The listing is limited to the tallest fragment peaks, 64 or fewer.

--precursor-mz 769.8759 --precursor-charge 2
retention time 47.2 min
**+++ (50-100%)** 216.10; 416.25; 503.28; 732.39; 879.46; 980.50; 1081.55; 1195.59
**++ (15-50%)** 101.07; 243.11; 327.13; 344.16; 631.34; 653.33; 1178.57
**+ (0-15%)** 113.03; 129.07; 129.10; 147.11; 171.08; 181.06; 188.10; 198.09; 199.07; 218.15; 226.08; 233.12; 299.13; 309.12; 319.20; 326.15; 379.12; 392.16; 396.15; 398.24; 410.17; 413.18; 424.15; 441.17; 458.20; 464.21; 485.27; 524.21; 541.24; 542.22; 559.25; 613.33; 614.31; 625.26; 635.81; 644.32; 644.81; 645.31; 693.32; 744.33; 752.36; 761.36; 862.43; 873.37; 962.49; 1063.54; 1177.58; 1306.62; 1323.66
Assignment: TNQNTTFTQSPTAK (confidence 0.99)
Modified residues: none; Formula: C64H103N19O25; Monoisotopic mass: 1537.7372 Da; Mass error: -0.0 ppm; Backbone bonds with an ion: 12 of 13; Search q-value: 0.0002
Ion assignments: {"101.07": "imm. Q", "129.10": "y(1)-H2O", "147.11": "y(1)", "188.10": "a(2)", "198.09": "b(2)-H2O", "199.07": "b(2)-NH3", "216.10": "b(2)", "218.15": "y(2)", "243.11": "internal NQ", "319.20": "y(3)", "326.15": "b(3)-H2O", "327.13": "b(3)-NH3", "344.16": "b(3)", "398.24": "y(4)-H2O", "416.25": "y(4)", "441.17": "b(4)-NH3", "458.20": "b(4)", "464.21": "internal NTTF", "485.27": "y(5)-H2O", "503.28": "y(5)", "541.24": "b(5)-H2O", "542.22": "b(5)-NH3", "559.25": "b(5)", "613.33": "y(6)-H2O", "614.31": "y(6)-NH3", "631.34": "y(6)", "653.33": "y(12)-H2O++", "732.39": "y(7)", "761.36": "parent-NH3++", "862.43": "y(8)-NH3", "879.46": "y(8)", "962.49": "y(9)-H2O", "980.50": "y(9)", "1063.54": "y(10)-H2O", "1081.55": "y(10)", "1177.58": "y(11)-H2O", "1178.57": "y(11)-NH3", "1195.59": "y(11)", "1306.62": "y(12)-NH3", "1323.66": "y(12)"}

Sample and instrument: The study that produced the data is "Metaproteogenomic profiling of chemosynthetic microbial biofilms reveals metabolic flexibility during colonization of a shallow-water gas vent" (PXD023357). Sample conditions: organism: microbial mat metagenome (Epsilon- and Gammaproteobacteria); material: filamentous microbial biofilm; setting: shallow-water marine gas vent, about 3 m depth; extract: total protein, Laemmli buffer and urea, in-gel trypsin digest; method: label-free nanoLC-MS/MS, C18, Q Exactive HF, data-dependent acquisition. Protein cleavage by trypsin.